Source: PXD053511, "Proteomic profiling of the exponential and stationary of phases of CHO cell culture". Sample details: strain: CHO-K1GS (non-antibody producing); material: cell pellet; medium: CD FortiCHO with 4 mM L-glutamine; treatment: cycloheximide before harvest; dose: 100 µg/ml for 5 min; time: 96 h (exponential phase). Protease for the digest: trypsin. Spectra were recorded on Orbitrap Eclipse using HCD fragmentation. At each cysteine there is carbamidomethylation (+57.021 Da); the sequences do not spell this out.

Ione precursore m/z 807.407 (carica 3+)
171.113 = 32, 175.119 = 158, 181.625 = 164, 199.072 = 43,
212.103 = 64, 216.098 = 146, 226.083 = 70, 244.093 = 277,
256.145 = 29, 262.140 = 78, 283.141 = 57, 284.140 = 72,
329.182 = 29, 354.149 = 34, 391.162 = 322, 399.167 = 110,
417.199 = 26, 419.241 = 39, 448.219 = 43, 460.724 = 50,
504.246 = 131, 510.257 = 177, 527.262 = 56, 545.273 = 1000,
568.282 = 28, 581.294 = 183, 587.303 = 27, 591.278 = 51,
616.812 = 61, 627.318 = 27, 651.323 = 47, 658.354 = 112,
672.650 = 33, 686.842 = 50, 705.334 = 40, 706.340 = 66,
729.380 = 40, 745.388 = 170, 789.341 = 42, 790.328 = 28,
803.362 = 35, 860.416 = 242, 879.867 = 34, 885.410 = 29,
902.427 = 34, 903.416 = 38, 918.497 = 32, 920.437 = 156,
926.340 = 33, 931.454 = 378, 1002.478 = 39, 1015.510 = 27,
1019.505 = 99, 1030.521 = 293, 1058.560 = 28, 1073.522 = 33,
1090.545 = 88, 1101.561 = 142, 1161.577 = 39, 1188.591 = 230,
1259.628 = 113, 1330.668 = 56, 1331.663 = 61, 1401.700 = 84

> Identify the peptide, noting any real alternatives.
NEFLSSELVAAASAVADSLPWDK (secure, 99%)

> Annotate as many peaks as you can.
171.113 [VA internal]; 216.098 [a_2]; 226.083 [b_2-H2O]; 244.093 [b_2]; 256.145 [PW-CO internal]; 262.140 [y_2]; 284.140 [PW internal]; 329.182 [ASAV internal]; 391.162 [b_3]; 399.167 [PWD internal]; 417.199 [LSSE internal]; 448.219 [y_3]; 504.246 [b_4]; 527.262 [y_4-H2O]; 545.273 [y_4]; 591.278 [b_5]; 658.354 [y_5]; 745.388 [y_6]; 789.341 [b_7-H2O]; 790.328 [b_7-NH3]; 860.416 [y_7]; 902.427 [b_8-H2O]; 903.416 [b_8-NH3]; 920.437 [b_8]; 931.454 [y_8]; 1002.478 [b_9-NH3]; 1019.505 [b_9]; 1030.521 [y_9]; 1073.522 [b_10-NH3]; 1090.545 [b_10]; 1101.561 [y_10]; 1161.577 [b_11]; 1188.591 [y_11]; 1259.628 [y_12]; 1330.668 [y_13]; 1331.663 [y_13+i]; 1401.700 [y_14]

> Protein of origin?
Small ribosomal subunit protein mS31 (Mrps31, A0A061IIF5), residues 139 to 161; it is shared, with other genes numbering 1.

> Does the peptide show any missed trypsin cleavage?
No missed sites.